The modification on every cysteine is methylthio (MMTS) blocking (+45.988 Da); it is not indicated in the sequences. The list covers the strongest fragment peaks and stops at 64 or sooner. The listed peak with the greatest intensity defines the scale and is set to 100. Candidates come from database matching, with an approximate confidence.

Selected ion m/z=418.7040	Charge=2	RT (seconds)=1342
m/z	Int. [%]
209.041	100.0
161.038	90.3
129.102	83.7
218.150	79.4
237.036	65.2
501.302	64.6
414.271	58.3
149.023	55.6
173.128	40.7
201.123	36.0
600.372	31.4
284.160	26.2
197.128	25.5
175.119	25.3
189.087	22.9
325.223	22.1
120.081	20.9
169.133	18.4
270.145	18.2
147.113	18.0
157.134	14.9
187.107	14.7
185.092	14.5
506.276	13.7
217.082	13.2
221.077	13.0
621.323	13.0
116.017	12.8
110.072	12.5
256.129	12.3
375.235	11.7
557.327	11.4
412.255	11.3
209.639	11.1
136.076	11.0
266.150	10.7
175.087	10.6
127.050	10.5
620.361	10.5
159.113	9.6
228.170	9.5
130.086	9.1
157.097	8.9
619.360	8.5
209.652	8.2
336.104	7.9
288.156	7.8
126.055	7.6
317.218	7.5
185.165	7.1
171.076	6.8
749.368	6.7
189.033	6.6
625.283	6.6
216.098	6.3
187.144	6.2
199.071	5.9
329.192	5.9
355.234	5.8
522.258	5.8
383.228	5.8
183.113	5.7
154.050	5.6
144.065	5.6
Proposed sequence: SCVSPVKA (almost certain)
Molecular formula: C34H61N9O11S2
Theoretical neutral mass: 835.3932 Da
Intensity explained: 41%
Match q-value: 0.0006
Protein: Antileukoproteinase (SLPI, P03973)
Residues: 125-132
Species: Homo sapiens
Annotation: y2+ (218.150); y3+ (317.218); y4+ (414.271); y5+ (501.302); y6+ (600.372); y7+ (749.368); b2+ (237.036); b3+ (336.104); y2-NH3+ (201.123); a2+ (209.041); internal VSP-H2O (266.150); internal VSP (284.160); internal PVK (325.223); internal VSPV (383.228); internal SPVK (412.255)

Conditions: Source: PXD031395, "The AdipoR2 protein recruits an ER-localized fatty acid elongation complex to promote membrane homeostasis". Species in the dataset: Caenorhabditis elegans and Homo sapiens. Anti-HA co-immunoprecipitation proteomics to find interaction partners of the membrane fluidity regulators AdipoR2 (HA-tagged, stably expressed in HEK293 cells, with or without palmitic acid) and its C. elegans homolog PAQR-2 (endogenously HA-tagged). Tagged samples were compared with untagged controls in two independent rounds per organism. Conditions of this sample: strain: HEK293; material: cells; genotype: HA::AdipoR2 stable expression; extract: anti-HA immunoprecipitate; method: Q Exactive HF, HCD. Cleaved with trypsin. Fragmentation was done with HCD.